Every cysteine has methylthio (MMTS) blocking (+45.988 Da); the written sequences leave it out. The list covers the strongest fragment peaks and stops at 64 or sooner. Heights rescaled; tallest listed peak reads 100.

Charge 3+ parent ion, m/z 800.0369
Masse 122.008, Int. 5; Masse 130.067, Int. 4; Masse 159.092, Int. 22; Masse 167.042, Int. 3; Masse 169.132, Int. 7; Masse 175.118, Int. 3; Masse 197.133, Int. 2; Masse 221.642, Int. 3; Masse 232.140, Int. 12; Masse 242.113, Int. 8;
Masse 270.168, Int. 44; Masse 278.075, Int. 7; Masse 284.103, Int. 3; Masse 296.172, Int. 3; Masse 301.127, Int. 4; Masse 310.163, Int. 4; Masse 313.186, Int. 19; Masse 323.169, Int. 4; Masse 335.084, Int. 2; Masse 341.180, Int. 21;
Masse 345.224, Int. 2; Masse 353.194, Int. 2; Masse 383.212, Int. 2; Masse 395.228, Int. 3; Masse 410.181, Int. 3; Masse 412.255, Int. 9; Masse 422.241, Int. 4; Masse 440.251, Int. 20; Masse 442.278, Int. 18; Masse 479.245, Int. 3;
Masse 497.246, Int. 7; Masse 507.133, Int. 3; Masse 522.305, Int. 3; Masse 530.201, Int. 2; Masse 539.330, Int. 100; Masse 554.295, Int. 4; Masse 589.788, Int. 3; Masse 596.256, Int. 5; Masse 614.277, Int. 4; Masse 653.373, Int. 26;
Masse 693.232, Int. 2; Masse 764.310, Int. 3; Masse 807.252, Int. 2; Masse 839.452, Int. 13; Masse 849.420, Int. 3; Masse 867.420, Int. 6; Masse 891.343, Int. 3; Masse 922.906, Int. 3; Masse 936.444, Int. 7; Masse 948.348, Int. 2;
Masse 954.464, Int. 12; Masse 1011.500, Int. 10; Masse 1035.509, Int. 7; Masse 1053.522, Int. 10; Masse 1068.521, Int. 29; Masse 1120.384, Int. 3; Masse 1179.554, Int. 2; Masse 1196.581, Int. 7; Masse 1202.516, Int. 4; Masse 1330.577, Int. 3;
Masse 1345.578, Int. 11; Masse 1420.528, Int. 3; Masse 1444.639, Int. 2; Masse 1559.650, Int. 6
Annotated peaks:
immonium W 159.092
y1+ 175.118
y4++ 221.642
y2+ 232.140
b3+ 242.113
y5++ 270.168
int(WN) 301.127
a4+ 313.186
b4-H2O+ 323.169
int(CQG) 335.084
b4+ 341.180
y3+ 345.224
a5+ 412.255
b5-H2O+ 422.241
b5+ 440.251
y4+ 442.278
y9-H2O++ 497.246
y5-NH3+ 522.305
y5+ 539.330
b7+ 554.295
y11-H2O++ 589.788
y6+ 653.373
y7+ 839.452
b10+ 867.420
y17++ 922.906
b11-H2O+ 936.444
y9+ 1011.500
b12-H2O+ 1035.509
b12+ 1053.522
y10+ 1068.521
y11-NH3+ 1179.554
y11+ 1196.581
b13+ 1202.516
b14+ 1330.577
y12+ 1345.578
b17+ 1559.650
Peptide: SGPVVGGPSESVCQGGDWNPPLGR
Estimated probability: 99%
Modified residues: only the fixed ones
Molecular formula: C101H156N30O34S2
Precursor mass error: +2.0 ppm
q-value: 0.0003

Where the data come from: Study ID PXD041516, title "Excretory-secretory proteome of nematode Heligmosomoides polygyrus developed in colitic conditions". The sample was taken from Heligmosomoides polygyrus bakeri. Recorded for this sample: material: excretory-secretory products; time: L4 stage (6 days post infection). Digestion: trypsin. Instrument = LTQ Orbitrap Elite.